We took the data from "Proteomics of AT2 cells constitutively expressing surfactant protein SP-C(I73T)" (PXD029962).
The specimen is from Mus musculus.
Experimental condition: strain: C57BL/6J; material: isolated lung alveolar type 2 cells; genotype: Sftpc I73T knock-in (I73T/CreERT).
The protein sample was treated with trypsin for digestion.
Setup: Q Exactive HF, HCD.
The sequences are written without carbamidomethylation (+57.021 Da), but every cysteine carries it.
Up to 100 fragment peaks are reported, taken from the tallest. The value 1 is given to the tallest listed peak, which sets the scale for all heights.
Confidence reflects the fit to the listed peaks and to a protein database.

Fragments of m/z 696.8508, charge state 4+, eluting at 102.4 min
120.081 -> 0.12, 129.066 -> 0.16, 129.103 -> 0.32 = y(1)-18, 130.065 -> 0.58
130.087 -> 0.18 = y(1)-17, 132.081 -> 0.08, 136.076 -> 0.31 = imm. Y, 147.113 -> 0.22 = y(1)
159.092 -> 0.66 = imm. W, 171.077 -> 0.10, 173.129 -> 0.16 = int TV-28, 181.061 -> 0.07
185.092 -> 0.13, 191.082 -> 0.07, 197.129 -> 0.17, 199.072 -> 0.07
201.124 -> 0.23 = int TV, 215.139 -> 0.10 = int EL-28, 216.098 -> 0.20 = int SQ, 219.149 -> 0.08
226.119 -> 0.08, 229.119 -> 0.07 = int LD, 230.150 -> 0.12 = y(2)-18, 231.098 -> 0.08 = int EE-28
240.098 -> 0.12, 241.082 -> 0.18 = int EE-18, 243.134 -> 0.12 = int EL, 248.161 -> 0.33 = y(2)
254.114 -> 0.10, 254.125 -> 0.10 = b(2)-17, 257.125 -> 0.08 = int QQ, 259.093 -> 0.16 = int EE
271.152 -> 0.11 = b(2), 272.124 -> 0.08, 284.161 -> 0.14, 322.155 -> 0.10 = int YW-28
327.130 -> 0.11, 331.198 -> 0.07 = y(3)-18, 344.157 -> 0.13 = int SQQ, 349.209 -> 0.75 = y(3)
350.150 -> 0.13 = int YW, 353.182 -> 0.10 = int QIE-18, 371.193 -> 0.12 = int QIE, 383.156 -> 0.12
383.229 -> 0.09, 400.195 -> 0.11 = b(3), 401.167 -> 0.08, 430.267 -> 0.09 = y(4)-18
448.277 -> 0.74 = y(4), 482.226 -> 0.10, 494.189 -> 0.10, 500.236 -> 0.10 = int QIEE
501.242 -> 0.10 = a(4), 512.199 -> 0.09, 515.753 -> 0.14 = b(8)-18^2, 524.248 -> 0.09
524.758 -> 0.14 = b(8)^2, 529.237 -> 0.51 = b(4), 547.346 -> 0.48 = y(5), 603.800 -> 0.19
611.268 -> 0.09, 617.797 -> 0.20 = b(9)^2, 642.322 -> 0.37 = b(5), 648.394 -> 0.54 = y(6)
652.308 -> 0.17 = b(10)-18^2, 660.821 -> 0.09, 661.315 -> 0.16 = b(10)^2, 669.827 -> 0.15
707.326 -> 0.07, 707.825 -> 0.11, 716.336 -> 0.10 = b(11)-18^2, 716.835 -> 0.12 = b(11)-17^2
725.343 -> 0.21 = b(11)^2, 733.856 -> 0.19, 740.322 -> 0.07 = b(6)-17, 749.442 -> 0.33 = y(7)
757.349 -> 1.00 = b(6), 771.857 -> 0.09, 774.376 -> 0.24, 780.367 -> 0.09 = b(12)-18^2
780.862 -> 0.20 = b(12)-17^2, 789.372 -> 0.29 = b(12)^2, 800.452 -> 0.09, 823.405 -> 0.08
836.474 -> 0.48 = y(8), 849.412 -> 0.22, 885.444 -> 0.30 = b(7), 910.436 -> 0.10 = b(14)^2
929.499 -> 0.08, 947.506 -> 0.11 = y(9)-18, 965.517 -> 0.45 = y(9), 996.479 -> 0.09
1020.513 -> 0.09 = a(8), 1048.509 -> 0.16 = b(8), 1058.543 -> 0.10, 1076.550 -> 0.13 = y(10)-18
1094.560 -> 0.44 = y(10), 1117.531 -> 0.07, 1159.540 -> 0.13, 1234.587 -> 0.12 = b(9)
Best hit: NREELDKYWSQQIEESTTVVTTK (99%)
Modified residues: none | Elemental formula: C120H190N32O44 | Calculated mass: 2783.3614 Da | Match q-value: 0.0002 | Protein match: Keratin, type I cytoskeletal 18 (Krt18, P05784) | Residues: 256-278 | Protein's organism: Mus musculus